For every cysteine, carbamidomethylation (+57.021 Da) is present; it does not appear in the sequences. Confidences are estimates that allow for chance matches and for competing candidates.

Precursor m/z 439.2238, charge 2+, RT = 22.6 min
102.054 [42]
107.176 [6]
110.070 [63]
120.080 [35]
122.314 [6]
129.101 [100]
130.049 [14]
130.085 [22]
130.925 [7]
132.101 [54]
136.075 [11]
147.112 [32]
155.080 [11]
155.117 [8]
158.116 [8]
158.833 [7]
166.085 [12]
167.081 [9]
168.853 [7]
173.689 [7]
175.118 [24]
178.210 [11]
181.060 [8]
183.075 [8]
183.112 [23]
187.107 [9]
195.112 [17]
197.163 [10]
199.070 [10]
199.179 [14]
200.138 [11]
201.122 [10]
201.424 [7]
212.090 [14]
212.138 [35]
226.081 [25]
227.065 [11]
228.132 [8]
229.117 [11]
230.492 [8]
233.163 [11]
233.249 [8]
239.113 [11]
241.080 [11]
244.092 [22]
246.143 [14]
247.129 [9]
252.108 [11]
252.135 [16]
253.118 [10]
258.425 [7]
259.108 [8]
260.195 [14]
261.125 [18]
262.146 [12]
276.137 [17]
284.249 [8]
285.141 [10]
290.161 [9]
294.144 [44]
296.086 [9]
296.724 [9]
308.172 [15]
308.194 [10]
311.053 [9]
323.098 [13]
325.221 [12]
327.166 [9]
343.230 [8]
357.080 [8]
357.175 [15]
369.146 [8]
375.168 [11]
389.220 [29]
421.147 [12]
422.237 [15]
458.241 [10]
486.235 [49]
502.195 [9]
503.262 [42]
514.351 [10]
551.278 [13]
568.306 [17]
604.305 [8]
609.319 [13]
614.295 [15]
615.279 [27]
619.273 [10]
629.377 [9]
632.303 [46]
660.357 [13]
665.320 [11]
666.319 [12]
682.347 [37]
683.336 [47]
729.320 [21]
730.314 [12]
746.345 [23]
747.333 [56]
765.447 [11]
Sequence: KM[Oxidation]LNENI, probability 0.99
Theoretical neutral mass: 876.4375 Da | Precursor mass error: -5.1 ppm | Protein match: UDP-N-acetylmuramate--L-alanine ligase (murC, A5FIY4) | Residues: 443-449 | Taxon: Flavobacterium johnsoniae | Neutral mass: 876.433 Da | Order not shown by the fragments: K1-M2
Fragment ions:
imm E 102.05
y1 132.10
b2-CH4SO 212.14
y2-H2O 228.13
y2-NH3 229.12
y2 246.14
b4++ 252.14
b2-NH3 259.11
b2 276.14
b3-CH4SO 325.22
y3-H2O 357.18
int(M[Oxidation]LN) 375.17
b3 389.22
b4-NH3 486.24
b4 503.26
b5-CH4SO 568.31
a5 604.31
b5-H2O 614.30
b5-NH3 615.28
b5 632.30
b6-CH4SO 682.35
b6-NH3 729.32
b6 746.35

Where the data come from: Organism: Flavobacterium johnsoniae UW101. Sample details: strain: UW101; material: soluble fraction; extract: SDS-PAGE gel bands, trypsin digest. Enzymatic digestion was performed using trypsin. Measured on Orbitrap Fusion Lumos.